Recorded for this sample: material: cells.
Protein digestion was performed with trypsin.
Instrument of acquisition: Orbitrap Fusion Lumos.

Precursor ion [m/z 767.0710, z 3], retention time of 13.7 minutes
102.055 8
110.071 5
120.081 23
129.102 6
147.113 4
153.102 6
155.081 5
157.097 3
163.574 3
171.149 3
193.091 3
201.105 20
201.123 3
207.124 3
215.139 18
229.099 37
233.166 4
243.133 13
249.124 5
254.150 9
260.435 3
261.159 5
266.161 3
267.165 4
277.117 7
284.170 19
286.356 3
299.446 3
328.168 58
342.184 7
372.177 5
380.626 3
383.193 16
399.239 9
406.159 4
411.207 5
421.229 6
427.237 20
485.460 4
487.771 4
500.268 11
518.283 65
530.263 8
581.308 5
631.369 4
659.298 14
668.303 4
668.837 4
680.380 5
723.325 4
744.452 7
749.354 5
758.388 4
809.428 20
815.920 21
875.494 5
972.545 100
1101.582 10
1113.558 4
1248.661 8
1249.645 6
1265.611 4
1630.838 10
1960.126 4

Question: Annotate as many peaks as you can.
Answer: 147.113 is y(1) +K; 284.170 is y(2) +H; 421.229 is y(3) +H; 518.283 is y(4) +P; 631.369 is y(5) +I; 744.452 is y(6) +L; 875.494 is y(7) +M; 972.545 is y(8) +P; 1101.582 is y(9) +E; 1248.661 is y(10) +F; 1630.838 is y(14); 815.920 is y(14)^2+; 243.133 is b(2) +IE; 129.102 is y(1)-H2O; 266.161 is y(2)-H2O; 758.388 is y(13)-H2O^2+; 215.139 is a(2); 155.081 is PG internal; 157.097 is GV internal; 201.105 is PM-CO internal; 229.099 is PM internal; 249.124 is EF-CO internal; 254.150 is VPG internal; 277.117 is EF internal; 328.168 is PMV internal; 342.184 is PML internal; 372.177 is PHH internal; 383.193 is PGVE internal; 406.159 is EFE internal; 427.237 is PMVV internal; 530.263 is PGVEF internal; 581.308 is PMVVPG internal; 102.055 is imm E; 110.071 is imm H; 120.081 is imm F

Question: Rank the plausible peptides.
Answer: IEPMVVPGVEFEPMLIPHHK [0.99]